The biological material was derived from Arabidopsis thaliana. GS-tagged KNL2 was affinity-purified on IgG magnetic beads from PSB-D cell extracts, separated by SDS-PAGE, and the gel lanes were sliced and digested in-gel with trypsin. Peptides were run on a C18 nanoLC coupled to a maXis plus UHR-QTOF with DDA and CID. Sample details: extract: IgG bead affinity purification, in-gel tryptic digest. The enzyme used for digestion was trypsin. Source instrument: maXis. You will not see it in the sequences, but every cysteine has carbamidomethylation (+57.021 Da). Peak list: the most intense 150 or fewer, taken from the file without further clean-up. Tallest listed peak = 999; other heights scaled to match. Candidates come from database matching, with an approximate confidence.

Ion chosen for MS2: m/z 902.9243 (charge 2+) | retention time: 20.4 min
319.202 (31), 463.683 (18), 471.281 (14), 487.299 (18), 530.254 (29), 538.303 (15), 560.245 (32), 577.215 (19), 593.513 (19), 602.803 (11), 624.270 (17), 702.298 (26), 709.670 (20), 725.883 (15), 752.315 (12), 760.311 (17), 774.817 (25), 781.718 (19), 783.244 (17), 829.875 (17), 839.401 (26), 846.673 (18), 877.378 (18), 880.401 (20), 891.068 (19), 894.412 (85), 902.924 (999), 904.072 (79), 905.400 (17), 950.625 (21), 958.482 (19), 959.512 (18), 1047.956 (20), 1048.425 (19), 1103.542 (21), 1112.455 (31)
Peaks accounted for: 319.202: y3 +TAK; 1103.542: y10; 530.254: b5; 702.298: b7 +GD; 1112.455: b11; 829.875: b16++; 894.412: precursor-NH3++; 902.924: precursor++
Leading candidate: KTANDGDHGSEFLNTAK
Reliability: 0.90
Formula: C75H117N23O29
Theoretical neutral mass: 1803.8388 Da
Backbone bonds with an ion: 5 of 16